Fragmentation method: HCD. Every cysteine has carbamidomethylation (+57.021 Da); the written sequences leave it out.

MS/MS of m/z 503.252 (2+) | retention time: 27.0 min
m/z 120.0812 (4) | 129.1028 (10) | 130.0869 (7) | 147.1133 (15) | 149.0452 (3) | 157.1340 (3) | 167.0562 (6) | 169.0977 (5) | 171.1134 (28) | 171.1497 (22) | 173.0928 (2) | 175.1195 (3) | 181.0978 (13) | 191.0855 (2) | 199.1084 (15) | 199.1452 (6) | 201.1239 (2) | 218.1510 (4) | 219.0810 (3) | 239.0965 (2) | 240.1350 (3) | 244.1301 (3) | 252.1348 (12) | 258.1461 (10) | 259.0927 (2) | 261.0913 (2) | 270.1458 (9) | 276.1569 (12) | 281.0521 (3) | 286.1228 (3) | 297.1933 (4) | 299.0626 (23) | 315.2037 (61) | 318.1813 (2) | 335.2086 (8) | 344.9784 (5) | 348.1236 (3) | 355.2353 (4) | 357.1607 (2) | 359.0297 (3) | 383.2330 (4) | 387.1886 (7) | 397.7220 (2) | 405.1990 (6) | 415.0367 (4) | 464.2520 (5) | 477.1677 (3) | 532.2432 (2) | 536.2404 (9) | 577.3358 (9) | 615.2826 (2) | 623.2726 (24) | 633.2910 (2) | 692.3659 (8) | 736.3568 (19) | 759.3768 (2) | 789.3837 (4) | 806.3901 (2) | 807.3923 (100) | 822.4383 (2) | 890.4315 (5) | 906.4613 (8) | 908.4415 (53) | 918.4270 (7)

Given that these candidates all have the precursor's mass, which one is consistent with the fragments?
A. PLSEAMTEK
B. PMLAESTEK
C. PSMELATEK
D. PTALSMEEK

D

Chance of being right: 0.99
Annotation: 147.1133 y1, 276.1569 y2, 405.1990 y3, 536.2404 y4, 623.2726 y5, 736.3568 y6, 807.3923 y7, 908.4415 y8, 199.1084 b2, 270.1458 b3, 383.2330 b4, 129.1028 y1-H2O, 130.0869 y1-NH3, 258.1461 y2-H2O, 387.1886 y3-H2O, 789.3837 y7-H2O, 890.4315 y8-H2O, 181.0978 b2-H2O, 252.1348 b3-H2O, 171.1134 a2, 355.2353 a4, 173.0928 int. TA, 191.0855 int. SM-CO, 201.1239 int. LS, 219.0810 int. SM, 259.0927 int. EE, 261.0913 int. ME, 348.1236 int. SME, 477.1677 int. SMEE